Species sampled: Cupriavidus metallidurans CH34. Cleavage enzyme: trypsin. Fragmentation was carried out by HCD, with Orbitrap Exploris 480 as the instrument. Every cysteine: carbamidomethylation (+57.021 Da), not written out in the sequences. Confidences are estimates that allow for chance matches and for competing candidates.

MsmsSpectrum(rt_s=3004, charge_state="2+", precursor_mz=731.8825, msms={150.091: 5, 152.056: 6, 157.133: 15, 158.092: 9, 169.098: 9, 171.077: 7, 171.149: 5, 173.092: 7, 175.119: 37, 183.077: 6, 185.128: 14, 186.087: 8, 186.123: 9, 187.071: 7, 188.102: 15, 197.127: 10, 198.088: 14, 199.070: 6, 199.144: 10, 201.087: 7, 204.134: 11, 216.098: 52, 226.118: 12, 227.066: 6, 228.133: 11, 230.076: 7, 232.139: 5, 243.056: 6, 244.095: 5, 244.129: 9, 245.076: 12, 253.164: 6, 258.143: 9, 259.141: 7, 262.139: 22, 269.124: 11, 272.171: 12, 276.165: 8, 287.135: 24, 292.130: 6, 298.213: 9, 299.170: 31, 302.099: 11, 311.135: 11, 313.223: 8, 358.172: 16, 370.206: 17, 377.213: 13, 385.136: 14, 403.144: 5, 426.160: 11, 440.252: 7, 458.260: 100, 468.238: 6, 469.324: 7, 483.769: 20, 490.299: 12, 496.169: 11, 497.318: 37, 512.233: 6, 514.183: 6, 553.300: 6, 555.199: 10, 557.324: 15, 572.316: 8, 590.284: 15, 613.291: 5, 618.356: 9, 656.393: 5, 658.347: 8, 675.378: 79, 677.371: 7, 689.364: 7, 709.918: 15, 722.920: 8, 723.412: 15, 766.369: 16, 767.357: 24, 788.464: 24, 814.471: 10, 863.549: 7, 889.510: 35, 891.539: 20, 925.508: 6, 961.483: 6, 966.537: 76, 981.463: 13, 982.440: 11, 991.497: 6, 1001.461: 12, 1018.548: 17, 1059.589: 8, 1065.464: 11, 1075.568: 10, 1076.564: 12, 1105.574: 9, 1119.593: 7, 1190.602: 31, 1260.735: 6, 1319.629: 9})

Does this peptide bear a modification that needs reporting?
None.

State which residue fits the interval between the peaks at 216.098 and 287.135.
Observed 71.037, residue mass 71.037, matched to alanine (A).

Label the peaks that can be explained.
262.139 y2, 458.260 y4, 557.324 y5, 656.393 y6, 814.471 y8, 1105.574 y10, 553.300 y10 2+, 216.098 b2, 287.135 b3, 358.172 b4, 244.129 y2-H2O, 440.252 y4-H2O, 925.508 y9-NH3, 198.088 b2-H2O, 199.070 b2-NH3, 269.124 b3-H2O, 188.102 a2, 259.141 a3, 258.143 int SAV

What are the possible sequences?
#1 NTAAYQSAVVPVDK - firm, 99%

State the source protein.
Periplasmic L-asparaginase II (ansB, Q1LN10), residues 69 to 82.